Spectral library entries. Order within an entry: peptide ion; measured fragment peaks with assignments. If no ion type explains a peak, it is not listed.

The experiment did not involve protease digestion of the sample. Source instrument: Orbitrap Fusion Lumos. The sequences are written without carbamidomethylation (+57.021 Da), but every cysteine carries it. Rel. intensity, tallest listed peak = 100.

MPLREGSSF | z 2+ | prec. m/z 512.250
m/z 892.450: 100 [y8+], m/z 875.423: 1 [y8-NH3+], m/z 874.435: 1 [y8-H2O+], m/z 858.411: 8 [b8+], m/z 840.403: 3 [b8-H2O+],
m/z 830.417: 2 [a8+], m/z 795.397: 19 [y7+], m/z 771.378: 6 [b7+], m/z 743.384: 1 [a7+], m/z 682.312: 5 [y6+],
m/z 640.336: 2 [internal-PLREGS], m/z 437.722: 2 [y8-H2O++], m/z 253.117: 5 [y2+], m/z 235.106: 1 [y2-H2O+], m/z 211.143: 1 [internal-PL],
m/z 201.105: 1 [a2+], m/z 183.148: 3 [internal-PL-CO], m/z 175.070: 1 [internal-SS], m/z 166.086: 8 [y1+], m/z 120.080: 11 [F immonium],
m/z 104.053: 10 [M immonium]
Conf.: 99%

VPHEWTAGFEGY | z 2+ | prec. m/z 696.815
m/z 1211.543: 47 [b11+], m/z 1154.525: 89 [b10+], m/z 1126.527: 10 [a10+], m/z 1025.480: 100 [b9+], m/z 1007.469: 8 [b9-H2O+],
m/z 997.484: 36 [a9+], m/z 878.413: 97 [b8+], m/z 860.404: 8 [b8-H2O+], m/z 850.412: 5 [a8+], m/z 821.393: 19 [b7+],
m/z 803.381: 16 [b7-H2O+], m/z 750.356: 23 [b6+], m/z 722.322: 8 [internal-PHEWTA], m/z 649.310: 19 [b5+], m/z 550.238: 5 [internal-PHEW],
m/z 463.228: 13 [b4+], m/z 453.190: 4 [internal-HEW], m/z 368.144: 7 [y3+], m/z 364.159: 7 [internal-PHE], m/z 350.134: 16 [y3-H2O+],
m/z 334.184: 7 [b3+], m/z 334.138: 9 [internal-GFE], m/z 288.134: 5 [internal-WT], m/z 277.117: 10 [internal-FE], m/z 267.107: 7 [internal-HE],
m/z 249.123: 5 [internal-FE-CO], m/z 239.102: 72 [y2+], m/z 235.118: 5 [internal-PH], m/z 205.096: 10 [internal-GF], m/z 187.070: 4 [internal-EG],
m/z 182.081: 82 [y1+], m/z 177.101: 7 [internal-GF-CO], m/z 136.075: 50 [Y immonium], m/z 120.081: 52 [F immonium], m/z 110.071: 5 [H immonium],
m/z 102.054: 11 [E immonium]
Conf.: 99%

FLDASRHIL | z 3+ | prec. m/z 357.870
m/z 827.415: 1 [b7+], m/z 811.439: 36 [y7+], m/z 696.413: 21 [y6+], m/z 690.353: 2 [b6+], m/z 625.377: 9 [y5+],
m/z 452.235: 6 [internal-ASRH], m/z 430.203: 15 [internal-DASR], m/z 414.209: 1 [b7++], m/z 382.242: 2 [y3+], m/z 315.176: 3 [internal-ASR],
m/z 251.149: 2 [internal-HI], m/z 245.185: 3 [y2+], m/z 233.164: 11 [a2+], m/z 229.117: 5 [internal-LD], m/z 223.154: 1 [internal-HI-CO],
m/z 201.123: 4 [internal-LD-CO], m/z 159.076: 3 [internal-AS], m/z 132.101: 2 [y1+], m/z 120.080: 100 [F immonium], m/z 110.071: 7 [H immonium]
Conf.: 99%